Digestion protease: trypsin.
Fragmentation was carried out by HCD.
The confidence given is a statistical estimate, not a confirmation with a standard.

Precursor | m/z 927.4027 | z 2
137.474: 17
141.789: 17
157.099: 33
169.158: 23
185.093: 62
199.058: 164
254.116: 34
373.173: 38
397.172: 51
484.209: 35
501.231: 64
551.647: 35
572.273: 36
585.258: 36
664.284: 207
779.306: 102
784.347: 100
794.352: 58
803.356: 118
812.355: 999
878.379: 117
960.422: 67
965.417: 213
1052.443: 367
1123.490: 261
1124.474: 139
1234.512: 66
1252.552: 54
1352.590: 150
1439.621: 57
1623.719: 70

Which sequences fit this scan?
ETPSSTQASSVN(deam)GTDDEK
Match probability: 0.99

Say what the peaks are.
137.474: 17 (n/a)
141.789: 17 (n/a)
157.099: 33 (internal PS-CO)
169.158: 23 (n/a)
185.093: 62 (internal PS)
199.058: 164 (n/a)
254.116: 34 (n/a)
373.173: 38 (y3-H2O)
397.172: 51 (b4-H2O)
484.209: 35 (b5-H2O)
501.231: 64 (internal PSSTQ)
551.647: 35 (n/a)
572.273: 36 (internal PSSTQA)
585.258: 36 (b6-H2O)
664.284: 207 (y6)
779.306: 102 (y7)
784.347: 100 (b8-H2O)
794.352: 58 (n/a)
803.356: 118 (y16-H2O^2+)
812.355: 999 (y16^2+)
878.379: 117 (y8)
960.422: 67 (n/a)
965.417: 213 (y9)
1052.443: 367 (y10)
1123.490: 261 (y11)
1124.474: 139 (n/a)
1234.512: 66 (y12-NH3)
1252.552: 54 (n/a)
1352.590: 150 (y13)
1439.621: 57 (y14)
1623.719: 70 (y16)

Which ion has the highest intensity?
m/z 812.355 is labelled y16^2+, which refers to the last 16 residues (PSSTQASSVNGTDDEK), charge 2+.

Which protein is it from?
Homer protein homolog 2 (HOMER2, Q9NSB8), residues 134 to 151.